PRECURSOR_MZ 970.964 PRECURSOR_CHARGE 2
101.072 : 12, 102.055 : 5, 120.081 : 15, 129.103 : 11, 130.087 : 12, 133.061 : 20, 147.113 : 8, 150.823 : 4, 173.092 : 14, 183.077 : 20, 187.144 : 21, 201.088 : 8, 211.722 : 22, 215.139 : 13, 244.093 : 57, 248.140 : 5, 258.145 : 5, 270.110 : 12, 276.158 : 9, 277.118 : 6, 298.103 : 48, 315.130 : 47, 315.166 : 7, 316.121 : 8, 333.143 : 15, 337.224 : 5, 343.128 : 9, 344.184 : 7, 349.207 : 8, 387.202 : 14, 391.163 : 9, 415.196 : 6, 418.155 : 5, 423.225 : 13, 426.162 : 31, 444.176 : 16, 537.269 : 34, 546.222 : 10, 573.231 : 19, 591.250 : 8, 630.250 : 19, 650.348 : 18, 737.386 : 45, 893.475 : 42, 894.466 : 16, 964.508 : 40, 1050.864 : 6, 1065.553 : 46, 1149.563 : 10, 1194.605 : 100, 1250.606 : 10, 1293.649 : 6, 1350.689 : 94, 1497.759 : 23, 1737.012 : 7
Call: EADQFGVETAGVSLNFEK
Confidence: 0.99
Theoretical neutral mass: 1939.9163 Da; Explained intensity: 79%; From protein: Dihydrolipoyl dehydrogenase (bfmBC, P54533); Protein positions: 65-82; Protein's organism: Bacillus subtilis; Neutral mass: 1939.913 Da; Stretches of unproven order: E1-A2, D3-Q4, G11-V12
What each peak is: 147.113 -> y1 +K | 276.158 -> y2 +E | 423.225 -> y3 +F | 537.269 -> y4 +N | 650.348 -> y5 +L | 737.386 -> y6 +S | 893.475 -> y8 +GV | 964.508 -> y9 +A | 1065.553 -> y10 +T | 1194.605 -> y11 +E | 1293.649 -> y12 +V | 1350.689 -> y13 +G | 1497.759 -> y14 +F | 201.088 -> b2 +EA | 444.176 -> b4 +DQ | 591.250 -> b5 +F | 129.103 -> y1-H2O | 130.087 -> y1-NH3 | 258.145 -> y2-H2O | 183.077 -> b2-H2O | 298.103 -> b3-H2O | 426.162 -> b4-H2O | 573.231 -> b5-H2O | 630.250 -> b6-H2O | 102.055 -> a1 | 173.092 -> a2 | 244.093 -> DQ internal | 277.118 -> FE internal | 315.130 -> ADQ internal | 315.166 -> SLN internal | 391.163 -> DQF internal | 101.072 -> imm. Q | 120.081 -> imm. F

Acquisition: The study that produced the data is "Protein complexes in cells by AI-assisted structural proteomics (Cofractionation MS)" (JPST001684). organism=Bacillus subtilis subsp. subtilis str. 168. Experimental condition: strain: 168. Peptides were generated by digestion with trypsin. The data come from Q Exactive.